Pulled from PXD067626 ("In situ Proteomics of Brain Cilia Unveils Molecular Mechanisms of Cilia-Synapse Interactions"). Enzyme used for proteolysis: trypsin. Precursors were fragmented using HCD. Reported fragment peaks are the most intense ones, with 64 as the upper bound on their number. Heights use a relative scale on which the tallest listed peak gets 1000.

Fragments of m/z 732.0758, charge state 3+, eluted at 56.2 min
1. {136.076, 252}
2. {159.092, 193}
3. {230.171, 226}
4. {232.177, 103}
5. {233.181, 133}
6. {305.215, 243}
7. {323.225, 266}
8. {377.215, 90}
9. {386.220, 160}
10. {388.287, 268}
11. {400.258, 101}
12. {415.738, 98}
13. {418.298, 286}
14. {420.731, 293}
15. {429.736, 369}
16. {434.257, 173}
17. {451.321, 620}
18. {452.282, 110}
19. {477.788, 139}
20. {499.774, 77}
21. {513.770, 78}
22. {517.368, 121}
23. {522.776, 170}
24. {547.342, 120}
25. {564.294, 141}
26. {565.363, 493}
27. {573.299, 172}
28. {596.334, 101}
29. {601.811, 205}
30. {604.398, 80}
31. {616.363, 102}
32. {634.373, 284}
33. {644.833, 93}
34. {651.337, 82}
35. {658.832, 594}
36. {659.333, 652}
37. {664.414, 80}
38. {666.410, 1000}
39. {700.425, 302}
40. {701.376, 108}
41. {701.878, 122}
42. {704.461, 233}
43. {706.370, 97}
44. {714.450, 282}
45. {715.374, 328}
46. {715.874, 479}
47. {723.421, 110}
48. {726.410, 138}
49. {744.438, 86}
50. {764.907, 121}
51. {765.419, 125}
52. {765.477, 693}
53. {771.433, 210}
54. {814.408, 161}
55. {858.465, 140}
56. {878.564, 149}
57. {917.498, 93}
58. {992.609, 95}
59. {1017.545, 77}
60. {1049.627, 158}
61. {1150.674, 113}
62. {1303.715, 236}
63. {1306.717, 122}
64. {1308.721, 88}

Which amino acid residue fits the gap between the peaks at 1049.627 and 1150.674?
gap=101.047; residue=threonine (T); residue mass=101.048

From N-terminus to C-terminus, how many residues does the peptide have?
Peptide length = 14 residues.

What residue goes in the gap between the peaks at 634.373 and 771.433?
Between the peaks lies a gap of 137.060, matching histidine (H), for which the residue mass is 137.059.

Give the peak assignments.
m/z 451.321: y1
m/z 565.363: y2
m/z 666.410: y3
m/z 765.477: y4
m/z 878.564: y5
m/z 992.609: y6
m/z 1049.627: y7
m/z 1150.674: y8
m/z 434.257: b1
m/z 547.342: b2
m/z 634.373: b3
m/z 771.433: b4
m/z 386.220: b4(2+)
m/z 858.465: b5
m/z 429.736: b5(2+)
m/z 522.776: b6(2+)
m/z 573.299: b7(2+)
m/z 601.811: b8(2+)
m/z 658.832: b9(2+)
m/z 715.374: b10(2+)
m/z 764.907: b11(2+)
m/z 616.363: b3-H2O
m/z 377.215: b4-H2O(2+)
m/z 420.731: b5-H2O(2+)
m/z 513.770: b6-H2O(2+)
m/z 564.294: b7-H2O(2+)
m/z 706.370: b10-H2O(2+)
m/z 159.092: imm. W
m/z 305.215: cleaved tag
m/z 659.333: b9(2+) M+1
m/z 715.874: b10(2+) M+1

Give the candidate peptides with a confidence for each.
[TMTpro]-EISHSWTGNLVTNK[TMTpro], 0.99

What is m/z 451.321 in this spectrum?
The ion y1 gives the peak at m/z 451.321; it corresponds to the last residue (K), charge 1+.

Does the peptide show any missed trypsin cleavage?
The peptide contains none.

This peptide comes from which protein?
Leukotriene A-4 hydrolase (Lta4h, P24527), residues 297 to 310.

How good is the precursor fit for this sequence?
theoretical_mz=732.0752; error=+0.8 ppm.